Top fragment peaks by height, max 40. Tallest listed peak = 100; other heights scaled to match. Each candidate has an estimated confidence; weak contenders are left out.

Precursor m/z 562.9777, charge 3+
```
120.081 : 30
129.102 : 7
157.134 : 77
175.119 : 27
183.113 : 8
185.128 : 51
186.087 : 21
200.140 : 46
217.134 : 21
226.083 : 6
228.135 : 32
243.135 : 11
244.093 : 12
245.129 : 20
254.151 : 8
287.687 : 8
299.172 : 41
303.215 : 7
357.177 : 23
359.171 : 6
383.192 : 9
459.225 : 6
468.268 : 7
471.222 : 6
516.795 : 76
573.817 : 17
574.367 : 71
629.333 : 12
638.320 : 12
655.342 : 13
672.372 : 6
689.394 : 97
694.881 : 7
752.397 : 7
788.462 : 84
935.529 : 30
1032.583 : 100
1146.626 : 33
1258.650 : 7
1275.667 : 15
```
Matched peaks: 175.119 y1 +R, 303.215 y2 +K, 574.367 y5 +GTI, 287.687 y5^2+, 689.394 y6 +D, 788.462 y7 +V, 935.529 y8 +F, 468.268 y8^2+, 1032.583 y9 +P, 516.795 y9^2+, 1146.626 y10 +N, 573.817 y10^2+, 1275.667 y11 +E, 694.881 y12^2+ +L, 185.128 b2 +LA, 299.172 b3 +N, 655.342 b6 +LEN, 752.397 b7 +P, 200.140 y3-NH3^2+, 672.372 y6-NH3, 1258.650 y11-NH3, 629.333 y11-H2O^2+, 638.320 b6-NH3, 157.134 a2, 186.087 int(AN), 217.134 int(PF-CO), 226.083 int(EN-H2O), 228.135 int(NL), 243.135 int(LE), 244.093 int(EN), 245.129 int(PF), 357.177 int(NLE), 359.171 int(NPF), 459.225 int(PFVD), 471.222 int(NLEN), 120.081 immonium F
Candidates, best first: {"LANLENPFVDGTIKR": 0.99}
Modifications: none | Chemical formula: C75H123N21O23 | Calculated monoisotopic mass: 1685.9101 Da | Mass error: +0.7 ppm | Intensity explained: 97% | Bond coverage: 11 of 14 | Residues the ladder does not order: L1-A2, G11-I13

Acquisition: Digestion enzyme: trypsin. Peptides were fragmented with HCD and the spectra were recorded on Orbitrap Exploris 480.